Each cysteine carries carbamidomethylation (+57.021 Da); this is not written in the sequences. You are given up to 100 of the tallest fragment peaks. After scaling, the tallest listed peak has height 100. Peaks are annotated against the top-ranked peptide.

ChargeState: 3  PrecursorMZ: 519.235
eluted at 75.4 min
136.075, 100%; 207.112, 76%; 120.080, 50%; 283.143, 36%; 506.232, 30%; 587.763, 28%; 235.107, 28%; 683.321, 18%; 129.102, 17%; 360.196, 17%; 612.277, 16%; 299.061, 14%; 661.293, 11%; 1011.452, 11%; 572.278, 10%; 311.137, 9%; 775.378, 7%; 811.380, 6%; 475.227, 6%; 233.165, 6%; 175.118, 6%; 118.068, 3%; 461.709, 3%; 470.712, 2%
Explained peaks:
F immonium: 120.080
Y immonium: 136.075
y1: 175.118
a2: 207.112
b2: 235.107
int(YF-CO): 283.143
int(YF): 311.137
y3: 360.196
y8-H2O²⁺: 461.709
y8²⁺: 470.712
y4: 475.227
y9²⁺: 506.232
y10²⁺: 587.763
y5: 612.277
y11²⁺: 661.293
y6: 683.321
y7: 811.380
y9: 1011.452
Hits:
  AYFYAEQAHDGQR - very high, 99%
Molecular formula: C69H94N20O22
Explained intensity: 89%
Precursor neutral mass: 1554.683 Da

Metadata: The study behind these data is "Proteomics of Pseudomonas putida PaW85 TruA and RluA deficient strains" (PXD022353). The material is from Pseudomonas putida KT2440. Recorded for this sample: strain: PaW85 (KT2440 isogenic); material: whole cells; genotype: rluA deletion; medium: M9 glucose + casamino acids; time: mid-log phase. Cleavage enzyme: trypsin. For these measurements the instrument was LTQ Orbitrap XL.